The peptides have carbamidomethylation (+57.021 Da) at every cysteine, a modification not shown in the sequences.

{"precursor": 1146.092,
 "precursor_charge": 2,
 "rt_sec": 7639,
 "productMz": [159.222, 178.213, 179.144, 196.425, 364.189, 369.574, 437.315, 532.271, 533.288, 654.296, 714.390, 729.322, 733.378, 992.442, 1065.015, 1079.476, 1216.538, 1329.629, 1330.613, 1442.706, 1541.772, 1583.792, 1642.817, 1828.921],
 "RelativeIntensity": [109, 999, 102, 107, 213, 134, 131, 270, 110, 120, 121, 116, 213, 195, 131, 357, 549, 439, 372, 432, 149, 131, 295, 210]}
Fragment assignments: 992.442 -> y9, 1079.476 -> y10 +S, 1216.538 -> y11 +H, 1329.629 -> y12 +L, 1442.706 -> y13 +I, 1541.772 -> y14 +V, 1642.817 -> y15 +T, 1828.921 -> y17 +SV, 364.189 -> b3 +SLY, 532.271 -> b5-H2O
What it could be: {"SLYVSVTVILHSGSDMVQAER": "99%"}
Theoretical neutral mass: 2290.1627 Da
Explained intensity: 52%
Cleavages seen: 9 of 20
Observed mass: 2290.169 Da

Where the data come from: The sample was prepared from Macaca mulatta. Experimental condition: material: depleted plasma; health: cortical injury of primary motor cortex; time: 14 days after injury (before second infusion). The digest was prepared with trypsin. Setup: Orbitrap Fusion Lumos, HCD.